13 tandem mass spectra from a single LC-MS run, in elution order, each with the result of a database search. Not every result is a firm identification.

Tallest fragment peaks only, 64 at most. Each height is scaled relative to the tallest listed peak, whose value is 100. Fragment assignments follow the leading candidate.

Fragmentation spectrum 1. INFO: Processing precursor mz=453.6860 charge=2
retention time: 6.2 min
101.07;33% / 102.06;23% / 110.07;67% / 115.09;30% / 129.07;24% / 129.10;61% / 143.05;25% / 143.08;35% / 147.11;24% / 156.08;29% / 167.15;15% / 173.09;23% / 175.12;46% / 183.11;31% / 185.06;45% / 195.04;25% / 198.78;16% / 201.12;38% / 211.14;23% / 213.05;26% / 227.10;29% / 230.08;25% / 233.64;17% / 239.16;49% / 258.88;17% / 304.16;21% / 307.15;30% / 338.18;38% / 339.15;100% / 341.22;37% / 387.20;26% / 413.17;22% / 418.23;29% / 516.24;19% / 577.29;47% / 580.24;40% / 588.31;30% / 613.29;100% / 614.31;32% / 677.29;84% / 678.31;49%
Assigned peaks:
175.12 → y1
304.16 → y2
580.24 → y4
677.29 → y5
339.15 → y5^2
230.08 → b2
387.20 → y3-CH4SO
516.24 → y4-CH4SO
613.29 → y5-CH4SO
307.15 → y5-CH4SO^2
213.05 → b2-NH3
102.06 → Imm-E
Shortlist:
- DNPEM[+15.9949]ER, about even, 55%

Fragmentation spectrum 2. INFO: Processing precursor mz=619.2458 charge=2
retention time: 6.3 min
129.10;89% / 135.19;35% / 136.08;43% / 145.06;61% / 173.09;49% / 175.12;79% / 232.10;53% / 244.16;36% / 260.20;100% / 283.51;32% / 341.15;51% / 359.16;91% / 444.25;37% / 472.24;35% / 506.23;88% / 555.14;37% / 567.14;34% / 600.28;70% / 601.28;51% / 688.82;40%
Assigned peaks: none
Shortlist: unknown

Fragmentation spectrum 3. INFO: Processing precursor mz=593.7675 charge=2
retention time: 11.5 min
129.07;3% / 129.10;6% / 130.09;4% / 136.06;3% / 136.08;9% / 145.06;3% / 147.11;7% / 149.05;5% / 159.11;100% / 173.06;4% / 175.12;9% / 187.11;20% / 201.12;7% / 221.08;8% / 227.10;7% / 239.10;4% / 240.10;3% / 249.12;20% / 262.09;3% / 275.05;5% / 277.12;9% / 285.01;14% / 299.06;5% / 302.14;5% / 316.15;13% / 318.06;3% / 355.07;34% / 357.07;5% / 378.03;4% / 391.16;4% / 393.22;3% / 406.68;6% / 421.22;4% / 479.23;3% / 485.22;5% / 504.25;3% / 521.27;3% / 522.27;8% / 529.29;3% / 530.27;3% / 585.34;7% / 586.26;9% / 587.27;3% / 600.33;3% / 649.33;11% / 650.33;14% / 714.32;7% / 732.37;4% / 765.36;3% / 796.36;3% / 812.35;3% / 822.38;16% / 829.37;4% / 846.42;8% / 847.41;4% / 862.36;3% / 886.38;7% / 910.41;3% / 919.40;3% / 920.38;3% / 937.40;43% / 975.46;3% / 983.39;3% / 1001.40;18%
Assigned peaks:
147.11 → y1
393.22 → y3
521.27 → y4
649.33 → y6
796.36 → y7
910.41 → y8
277.12 → b2
391.16 → b3
129.10 → y1-H2O
130.09 → y1-NH3
504.25 → y4-NH3
585.34 → y6-CH4SO
732.37 → y7-CH4SO
975.46 → y9-CH4SO
249.12 → a2
Shortlist:
- FENM[+15.9949]GAQM[+15.9949]VK, highly likely, 90%
Probably co-isolated: SVDGDQTYM[+15.9949]R, charge 2, m/z 594.25; its peaks: y1 175.12, b2 187.11, b3 302.14, y3 485.22, y5 714.32, y7 886.38, y8 1001.40

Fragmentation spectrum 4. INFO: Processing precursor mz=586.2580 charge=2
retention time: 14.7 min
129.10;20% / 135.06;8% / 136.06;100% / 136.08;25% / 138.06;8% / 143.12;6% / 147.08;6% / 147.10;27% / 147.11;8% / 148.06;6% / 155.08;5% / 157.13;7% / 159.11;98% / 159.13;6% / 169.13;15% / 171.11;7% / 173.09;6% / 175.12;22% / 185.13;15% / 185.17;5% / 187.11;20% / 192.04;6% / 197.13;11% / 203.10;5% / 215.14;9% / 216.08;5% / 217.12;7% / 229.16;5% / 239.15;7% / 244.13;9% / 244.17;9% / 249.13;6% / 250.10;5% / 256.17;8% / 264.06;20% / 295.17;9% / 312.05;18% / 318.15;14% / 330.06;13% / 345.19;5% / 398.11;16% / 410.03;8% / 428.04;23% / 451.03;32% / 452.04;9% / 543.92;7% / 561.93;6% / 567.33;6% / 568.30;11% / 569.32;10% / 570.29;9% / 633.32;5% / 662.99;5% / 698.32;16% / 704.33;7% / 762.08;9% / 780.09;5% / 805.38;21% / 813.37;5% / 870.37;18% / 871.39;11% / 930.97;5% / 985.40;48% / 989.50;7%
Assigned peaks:
175.12 → y1
698.32 → y5
870.37 → y7
985.40 → y8
187.11 → b2
159.11 → a2
136.08 → Imm-Y
Shortlist:
- SVDGDQTYMR, highly likely, 90%

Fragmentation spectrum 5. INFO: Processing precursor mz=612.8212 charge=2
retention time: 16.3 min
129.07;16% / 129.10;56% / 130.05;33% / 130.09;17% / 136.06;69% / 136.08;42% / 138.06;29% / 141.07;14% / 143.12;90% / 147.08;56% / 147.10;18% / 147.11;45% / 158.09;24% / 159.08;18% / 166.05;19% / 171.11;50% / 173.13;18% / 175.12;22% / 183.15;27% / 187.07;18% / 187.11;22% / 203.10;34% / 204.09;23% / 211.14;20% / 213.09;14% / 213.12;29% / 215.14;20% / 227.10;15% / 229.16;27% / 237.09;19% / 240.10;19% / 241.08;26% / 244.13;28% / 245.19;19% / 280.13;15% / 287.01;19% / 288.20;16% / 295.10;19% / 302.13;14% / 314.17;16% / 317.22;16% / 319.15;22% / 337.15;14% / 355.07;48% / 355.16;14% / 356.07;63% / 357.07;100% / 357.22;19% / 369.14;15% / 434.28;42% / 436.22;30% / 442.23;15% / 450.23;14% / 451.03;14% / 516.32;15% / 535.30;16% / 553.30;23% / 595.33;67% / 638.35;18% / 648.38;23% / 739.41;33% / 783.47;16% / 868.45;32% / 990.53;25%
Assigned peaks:
147.11 → y1
436.22 → y4
535.30 → y5
648.38 → y6
171.11 → b2
129.10 → y1-H2O
130.09 → y1-NH3
990.53 → y10-CH4SO
143.12 → a2
Shortlist:
- AVTGTM[+15.9949]LVAAM[+15.9949]K, highly likely, 90%

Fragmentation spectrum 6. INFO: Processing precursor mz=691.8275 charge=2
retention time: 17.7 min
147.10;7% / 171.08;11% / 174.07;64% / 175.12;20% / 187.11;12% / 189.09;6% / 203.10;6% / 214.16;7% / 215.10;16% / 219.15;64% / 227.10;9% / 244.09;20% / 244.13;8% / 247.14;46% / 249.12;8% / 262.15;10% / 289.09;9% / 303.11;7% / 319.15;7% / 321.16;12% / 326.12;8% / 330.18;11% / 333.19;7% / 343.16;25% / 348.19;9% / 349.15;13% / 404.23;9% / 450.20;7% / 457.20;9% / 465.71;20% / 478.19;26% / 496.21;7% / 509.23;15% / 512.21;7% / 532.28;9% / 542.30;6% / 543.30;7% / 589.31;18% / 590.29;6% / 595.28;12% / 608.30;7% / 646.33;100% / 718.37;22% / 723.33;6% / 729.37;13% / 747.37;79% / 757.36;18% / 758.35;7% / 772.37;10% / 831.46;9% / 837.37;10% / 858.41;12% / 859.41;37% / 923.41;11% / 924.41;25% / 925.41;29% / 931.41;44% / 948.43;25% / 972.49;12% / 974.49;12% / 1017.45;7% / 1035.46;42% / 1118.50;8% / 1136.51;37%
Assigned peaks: none
Shortlist: unidentified

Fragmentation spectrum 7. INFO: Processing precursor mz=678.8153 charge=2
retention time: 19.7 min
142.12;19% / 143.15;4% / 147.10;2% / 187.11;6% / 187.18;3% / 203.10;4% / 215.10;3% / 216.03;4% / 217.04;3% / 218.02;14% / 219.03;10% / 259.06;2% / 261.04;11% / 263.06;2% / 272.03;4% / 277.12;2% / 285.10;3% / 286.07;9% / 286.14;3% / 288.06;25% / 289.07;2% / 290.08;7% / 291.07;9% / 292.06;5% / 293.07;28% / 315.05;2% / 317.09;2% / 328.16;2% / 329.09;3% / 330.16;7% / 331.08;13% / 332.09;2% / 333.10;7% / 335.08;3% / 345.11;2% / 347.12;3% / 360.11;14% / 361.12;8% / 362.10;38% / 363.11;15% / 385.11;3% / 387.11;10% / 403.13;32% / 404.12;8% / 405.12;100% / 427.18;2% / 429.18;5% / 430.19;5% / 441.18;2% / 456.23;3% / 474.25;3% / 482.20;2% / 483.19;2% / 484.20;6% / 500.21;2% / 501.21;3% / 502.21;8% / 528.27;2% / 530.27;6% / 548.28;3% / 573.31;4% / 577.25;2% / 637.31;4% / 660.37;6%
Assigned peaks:
441.18 → y3
637.31 → y5
215.10 → b2
277.12 → y2-NH3
573.31 → y5-CH4SO
187.11 → a2
Shortlist:
- DVFEQTPVM[+15.9949]M[+15.9949]K, highly likely, 90%

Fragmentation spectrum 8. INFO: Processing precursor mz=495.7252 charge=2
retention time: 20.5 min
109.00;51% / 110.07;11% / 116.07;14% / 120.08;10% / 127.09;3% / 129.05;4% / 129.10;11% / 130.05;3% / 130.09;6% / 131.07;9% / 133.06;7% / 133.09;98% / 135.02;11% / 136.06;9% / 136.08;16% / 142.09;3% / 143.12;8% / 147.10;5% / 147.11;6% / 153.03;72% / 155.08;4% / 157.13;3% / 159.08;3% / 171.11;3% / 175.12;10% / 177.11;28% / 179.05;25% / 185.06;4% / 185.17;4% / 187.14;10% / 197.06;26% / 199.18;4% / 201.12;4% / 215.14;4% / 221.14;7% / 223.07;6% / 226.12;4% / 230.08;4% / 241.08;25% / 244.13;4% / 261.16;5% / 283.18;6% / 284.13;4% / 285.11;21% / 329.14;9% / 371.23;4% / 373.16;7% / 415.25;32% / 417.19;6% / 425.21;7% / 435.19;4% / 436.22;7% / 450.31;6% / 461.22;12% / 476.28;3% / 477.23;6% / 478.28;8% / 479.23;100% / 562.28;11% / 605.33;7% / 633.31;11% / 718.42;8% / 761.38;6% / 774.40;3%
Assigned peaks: none
Shortlist: no peptide assigned

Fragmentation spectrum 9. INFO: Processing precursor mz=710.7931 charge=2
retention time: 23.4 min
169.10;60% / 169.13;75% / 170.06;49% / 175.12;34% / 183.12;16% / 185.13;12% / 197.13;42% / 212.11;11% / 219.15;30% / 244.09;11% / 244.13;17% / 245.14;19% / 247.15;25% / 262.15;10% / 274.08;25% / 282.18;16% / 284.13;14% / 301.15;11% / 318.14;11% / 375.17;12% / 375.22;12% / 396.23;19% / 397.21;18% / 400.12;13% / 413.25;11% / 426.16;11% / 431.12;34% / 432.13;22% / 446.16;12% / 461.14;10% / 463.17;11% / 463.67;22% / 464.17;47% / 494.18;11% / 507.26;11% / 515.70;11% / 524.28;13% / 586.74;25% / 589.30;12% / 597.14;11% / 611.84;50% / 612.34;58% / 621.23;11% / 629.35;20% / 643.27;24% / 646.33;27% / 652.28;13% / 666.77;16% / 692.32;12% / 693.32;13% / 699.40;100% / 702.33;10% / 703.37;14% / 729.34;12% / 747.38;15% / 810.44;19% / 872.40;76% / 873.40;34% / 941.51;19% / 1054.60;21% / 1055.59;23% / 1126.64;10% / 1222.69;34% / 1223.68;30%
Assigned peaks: none
Shortlist: unknown

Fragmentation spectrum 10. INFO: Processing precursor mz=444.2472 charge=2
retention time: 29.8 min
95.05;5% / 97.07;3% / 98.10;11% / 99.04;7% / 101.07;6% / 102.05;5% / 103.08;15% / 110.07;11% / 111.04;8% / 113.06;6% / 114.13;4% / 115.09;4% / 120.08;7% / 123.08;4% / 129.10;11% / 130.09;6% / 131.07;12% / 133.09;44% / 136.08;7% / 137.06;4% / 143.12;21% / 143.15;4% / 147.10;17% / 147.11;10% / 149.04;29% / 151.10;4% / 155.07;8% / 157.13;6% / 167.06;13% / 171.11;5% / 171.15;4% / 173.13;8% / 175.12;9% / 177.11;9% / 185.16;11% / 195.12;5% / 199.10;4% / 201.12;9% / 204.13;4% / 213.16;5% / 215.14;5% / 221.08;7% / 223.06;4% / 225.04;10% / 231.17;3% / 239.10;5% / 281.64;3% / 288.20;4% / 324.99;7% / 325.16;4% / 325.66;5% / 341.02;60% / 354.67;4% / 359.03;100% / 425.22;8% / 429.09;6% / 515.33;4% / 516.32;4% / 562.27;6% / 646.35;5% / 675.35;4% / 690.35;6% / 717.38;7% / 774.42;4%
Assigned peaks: none
Shortlist: unidentified

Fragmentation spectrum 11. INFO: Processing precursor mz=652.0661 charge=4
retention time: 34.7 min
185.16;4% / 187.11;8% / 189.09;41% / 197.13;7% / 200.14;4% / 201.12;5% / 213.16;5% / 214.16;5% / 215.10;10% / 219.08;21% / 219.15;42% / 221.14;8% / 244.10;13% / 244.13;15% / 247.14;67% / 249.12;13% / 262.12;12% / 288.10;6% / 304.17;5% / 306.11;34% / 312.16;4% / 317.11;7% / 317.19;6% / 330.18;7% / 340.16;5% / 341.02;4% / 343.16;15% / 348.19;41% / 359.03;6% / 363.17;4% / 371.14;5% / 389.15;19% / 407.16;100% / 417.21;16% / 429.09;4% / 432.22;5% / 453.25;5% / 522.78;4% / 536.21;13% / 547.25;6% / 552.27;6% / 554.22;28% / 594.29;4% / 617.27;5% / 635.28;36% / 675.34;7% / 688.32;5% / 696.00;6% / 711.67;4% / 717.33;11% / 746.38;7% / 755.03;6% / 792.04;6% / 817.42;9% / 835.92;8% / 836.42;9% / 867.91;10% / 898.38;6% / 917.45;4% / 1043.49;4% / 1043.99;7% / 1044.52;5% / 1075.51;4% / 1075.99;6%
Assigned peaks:
317.19 → y3
432.22 → y4
547.25 → y5
675.34 → y6
746.38 → y7
817.42 → y8
522.78 → y10^2
867.91 → y16^2
917.45 → y17^2
688.32 → y19^3
1075.51 → y20^2
717.33 → y20^3
755.03 → y21^3
215.10 → b2
343.16 → b3
835.92 → y16-CH4SO^2
187.11 → a2
836.42 → y16-CH4SO^2 13C
Shortlist:
- VDQLSNDVNAM[+15.9949]RSDVQAAKDDAAR, highly likely, 90%

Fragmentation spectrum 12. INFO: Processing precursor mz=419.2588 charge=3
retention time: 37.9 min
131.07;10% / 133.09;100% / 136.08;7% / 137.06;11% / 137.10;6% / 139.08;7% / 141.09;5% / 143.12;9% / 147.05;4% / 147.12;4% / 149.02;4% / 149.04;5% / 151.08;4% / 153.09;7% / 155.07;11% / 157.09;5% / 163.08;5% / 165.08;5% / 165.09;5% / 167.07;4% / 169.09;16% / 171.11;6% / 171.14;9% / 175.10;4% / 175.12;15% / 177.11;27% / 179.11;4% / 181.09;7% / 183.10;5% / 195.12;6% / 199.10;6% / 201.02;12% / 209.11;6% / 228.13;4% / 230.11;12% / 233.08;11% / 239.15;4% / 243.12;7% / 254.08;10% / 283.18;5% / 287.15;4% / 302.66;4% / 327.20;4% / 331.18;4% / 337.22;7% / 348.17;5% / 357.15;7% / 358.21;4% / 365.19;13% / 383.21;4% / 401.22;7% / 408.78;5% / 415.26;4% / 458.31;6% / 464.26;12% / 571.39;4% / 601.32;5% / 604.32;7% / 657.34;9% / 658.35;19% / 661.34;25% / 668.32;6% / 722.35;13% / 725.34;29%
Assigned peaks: none
Shortlist: no peptide assigned

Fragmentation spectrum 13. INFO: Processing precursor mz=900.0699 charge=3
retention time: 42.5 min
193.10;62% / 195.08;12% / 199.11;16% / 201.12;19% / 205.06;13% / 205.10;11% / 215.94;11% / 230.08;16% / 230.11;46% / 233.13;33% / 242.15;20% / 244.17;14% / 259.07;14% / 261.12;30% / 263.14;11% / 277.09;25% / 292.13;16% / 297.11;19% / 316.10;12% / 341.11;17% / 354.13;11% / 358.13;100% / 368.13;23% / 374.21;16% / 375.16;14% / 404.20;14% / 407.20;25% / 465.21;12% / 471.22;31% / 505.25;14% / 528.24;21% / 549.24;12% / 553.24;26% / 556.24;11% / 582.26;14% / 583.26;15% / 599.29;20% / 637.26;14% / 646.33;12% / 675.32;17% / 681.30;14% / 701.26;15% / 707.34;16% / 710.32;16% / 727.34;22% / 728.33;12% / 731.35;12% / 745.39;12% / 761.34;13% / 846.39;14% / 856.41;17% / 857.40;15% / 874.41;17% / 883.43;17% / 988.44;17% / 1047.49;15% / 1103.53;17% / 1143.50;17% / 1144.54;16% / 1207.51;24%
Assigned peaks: none
Shortlist: none found

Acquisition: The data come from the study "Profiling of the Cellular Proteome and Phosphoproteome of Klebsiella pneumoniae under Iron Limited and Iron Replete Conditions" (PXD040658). Sample origin: Escherichia coli. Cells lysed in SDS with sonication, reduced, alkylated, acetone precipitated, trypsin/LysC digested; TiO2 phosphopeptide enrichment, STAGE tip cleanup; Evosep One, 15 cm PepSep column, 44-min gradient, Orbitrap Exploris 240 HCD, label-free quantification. Conditions of this sample: strain: ATCC 700721; material: cells; treatment: iron replete (10 µM FeSO4); medium: M9 minimal medium; extract: phosphopeptide enrichment (TiO2). Enzyme: trypsin. The instrument in this experiment was Orbitrap Exploris 240; ions were fragmented by HCD.